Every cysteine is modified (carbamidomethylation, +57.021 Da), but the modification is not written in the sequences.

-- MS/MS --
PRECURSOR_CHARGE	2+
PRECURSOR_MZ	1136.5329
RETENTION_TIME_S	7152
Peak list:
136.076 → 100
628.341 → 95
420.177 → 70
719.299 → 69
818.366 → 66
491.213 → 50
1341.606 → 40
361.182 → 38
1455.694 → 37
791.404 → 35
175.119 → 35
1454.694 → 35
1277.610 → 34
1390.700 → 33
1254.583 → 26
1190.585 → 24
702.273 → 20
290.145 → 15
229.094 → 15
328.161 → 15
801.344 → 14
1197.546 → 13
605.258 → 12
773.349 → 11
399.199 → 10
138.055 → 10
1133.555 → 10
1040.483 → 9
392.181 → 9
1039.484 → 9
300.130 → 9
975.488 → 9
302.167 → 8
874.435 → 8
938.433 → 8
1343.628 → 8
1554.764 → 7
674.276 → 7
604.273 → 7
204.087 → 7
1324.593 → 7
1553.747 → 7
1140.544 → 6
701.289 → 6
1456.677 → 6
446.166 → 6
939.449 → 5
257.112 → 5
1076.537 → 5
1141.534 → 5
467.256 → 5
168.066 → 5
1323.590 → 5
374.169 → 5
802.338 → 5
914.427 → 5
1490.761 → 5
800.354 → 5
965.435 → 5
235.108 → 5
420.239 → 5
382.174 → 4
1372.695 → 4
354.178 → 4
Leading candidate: unassigned
Precursor neutral mass: 2271.051 Da

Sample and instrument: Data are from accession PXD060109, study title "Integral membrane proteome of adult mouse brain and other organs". The sample comes from Mus musculus. The digestion used trypsin.